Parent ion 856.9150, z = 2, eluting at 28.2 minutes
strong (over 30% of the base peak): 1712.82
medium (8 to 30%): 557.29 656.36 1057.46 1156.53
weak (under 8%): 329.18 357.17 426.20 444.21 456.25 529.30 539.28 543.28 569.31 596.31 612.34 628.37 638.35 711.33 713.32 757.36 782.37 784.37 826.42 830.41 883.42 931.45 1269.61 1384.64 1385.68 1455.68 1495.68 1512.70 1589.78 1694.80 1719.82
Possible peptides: {"SLGADIVC[Propionamide]TADYAGSAK": "fairly high, 90%"}
Mods: propionamide on C8 | Calculated monoisotopic mass: 1711.8087 Da | Precursor mass error: +3.9 ppm | Matched intensity: 90% | Cleavages seen: 11 of 16 | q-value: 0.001 | Neutral mass: 1711.815 Da
Annotated peaks: [(329.18, "b4"), (357.17, "int. LGAD"), (426.20, "b5-H2O"), (444.21, "b5"), (529.30, "a6"), (539.28, "b6-H2O"), (557.29, "b6"), (596.31, "y6"), (628.37, "a7"), (638.35, "b7-H2O"), (656.36, "b7"), (711.33, "y7"), (782.37, "y8"), (830.41, "b8"), (883.42, "y9"), (931.45, "b9"), (1057.46, "y10"), (1156.53, "y11"), (1269.61, "y12"), (1384.64, "y13"), (1455.68, "y14"), (1495.68, "b15"), (1512.70, "y15"), (1712.82, "p")]

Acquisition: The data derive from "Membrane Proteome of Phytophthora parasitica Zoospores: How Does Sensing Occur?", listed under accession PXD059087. Sample organism: Phytophthora nicotianae. Experimental condition: material: zoospore flagella membrane fraction; time: zoospore stage; medium: V8 liquid medium, then 2% water agar for 7 days, zoospores released in water; extract: membrane-enriched (Mem-PER), SDS-PAGE gel band in-gel tryptic digest. Proteins were digested with trypsin. Source instrument: timsTOF Pro.